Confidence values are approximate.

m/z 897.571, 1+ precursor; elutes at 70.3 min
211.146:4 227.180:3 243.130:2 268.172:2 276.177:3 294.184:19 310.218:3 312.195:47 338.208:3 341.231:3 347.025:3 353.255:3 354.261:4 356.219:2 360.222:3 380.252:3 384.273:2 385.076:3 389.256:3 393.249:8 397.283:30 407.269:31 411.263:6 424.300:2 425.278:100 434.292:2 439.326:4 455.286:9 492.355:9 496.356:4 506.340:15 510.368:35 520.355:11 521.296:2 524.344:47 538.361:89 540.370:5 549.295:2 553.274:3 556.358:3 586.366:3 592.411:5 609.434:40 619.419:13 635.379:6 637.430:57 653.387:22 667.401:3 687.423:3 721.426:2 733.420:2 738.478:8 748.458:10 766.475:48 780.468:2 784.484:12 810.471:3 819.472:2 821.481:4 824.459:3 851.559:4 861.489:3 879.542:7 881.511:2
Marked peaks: {"360.222": "y3 +VEI", "687.423": "y6 +TIL", "784.484": "y7 +P", "211.146": "b2 +LP", "312.195": "b3 +T", "425.278": "b4 +I", "538.361": "b5 +L", "637.430": "b6 +V", "766.475": "b7 +E", "455.286": "y4-H2O", "407.269": "b4-H2O", "520.355": "b5-H2O", "619.419": "b6-H2O", "748.458": "b7-H2O", "397.283": "a4", "510.368": "a5", "609.434": "a6", "738.478": "a7", "879.542": "precursor-H2O", "227.180": "int IL", "524.344": "int PTILV", "653.387": "int PTILVE"}
Top hit: LPTILVEI [almost certain, 99%]
Formula: C43H76N8O12
Theoretical neutral mass: 896.5583 Da
Share of listed intensity explained: 79%
Cleavages seen: 7 of 7
Measured neutral mass: 896.564 Da
Stretches of unproven order: none

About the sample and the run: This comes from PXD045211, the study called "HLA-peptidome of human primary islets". The sample comes from Homo sapiens. Experimental condition: material: pancreatic islets; clinical group: non-diabetic donor; treatment: none (untreated); extract: HLA class I-bound peptides (W6/32 immunoprecipitation). The peptides were measured without protease digestion. Acquisition was done on timsTOF SCP.